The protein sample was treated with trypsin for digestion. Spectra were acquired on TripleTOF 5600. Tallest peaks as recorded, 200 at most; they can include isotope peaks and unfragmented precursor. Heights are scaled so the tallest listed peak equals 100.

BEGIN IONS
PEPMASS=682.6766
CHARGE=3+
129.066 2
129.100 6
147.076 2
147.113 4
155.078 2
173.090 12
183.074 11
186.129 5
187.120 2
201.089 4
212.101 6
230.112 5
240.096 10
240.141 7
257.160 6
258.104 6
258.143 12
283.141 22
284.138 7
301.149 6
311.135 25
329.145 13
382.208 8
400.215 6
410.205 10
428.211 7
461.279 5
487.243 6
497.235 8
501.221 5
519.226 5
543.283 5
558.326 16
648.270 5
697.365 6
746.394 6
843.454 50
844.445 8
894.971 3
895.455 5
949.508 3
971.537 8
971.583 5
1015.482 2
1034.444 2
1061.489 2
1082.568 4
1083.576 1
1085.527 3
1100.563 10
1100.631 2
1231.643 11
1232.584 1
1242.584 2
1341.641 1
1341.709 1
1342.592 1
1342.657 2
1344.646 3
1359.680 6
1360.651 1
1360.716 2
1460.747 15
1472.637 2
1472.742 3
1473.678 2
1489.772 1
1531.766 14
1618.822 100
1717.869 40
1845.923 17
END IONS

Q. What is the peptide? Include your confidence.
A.
- EAGAVSATQMEKPTSPSVQK - 0.99

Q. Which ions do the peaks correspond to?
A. {"129.066": "int AG", "129.100": "y1-H2O", "147.113": "y1", "173.090": "a2", "183.074": "b2-H2O", "201.089": "b2", "230.112": "a3", "240.096": "b3-H2O", "257.160": "y2-H2O", "258.104": "b3", "258.143": "y2-NH3", "301.149": "a4", "311.135": "b4-H2O", "329.145": "b4", "410.205": "b5-H2O", "428.211": "b5", "461.279": "y4", "497.235": "b6-H2O", "558.326": "y5", "746.394": "y7", "843.454": "y8", "894.971": "y17²⁺", "971.537": "y9", "1082.568": "y10-H2O", "1083.576": "y10-H2O isotope", "1231.643": "y11", "1341.709": "y12-H2O", "1342.657": "y12-NH3", "1359.680": "y12", "1460.747": "y13", "1531.766": "y14", "1618.822": "y15", "1717.869": "y16", "1845.923": "y18"}

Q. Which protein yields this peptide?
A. Membrane cofactor protein (LOC100736569, A0A8D1VQH9), residues 408 to 427.

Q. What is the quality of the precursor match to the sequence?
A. Theoretical m/z = 682.6772, thus error = -1.0 ppm.

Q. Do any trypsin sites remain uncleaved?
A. None were missed.

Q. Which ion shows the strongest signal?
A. The ion y15 accounts for m/z 1618.822: the last 15 residues (SATQMEKPTSPSVQK), charge 1+.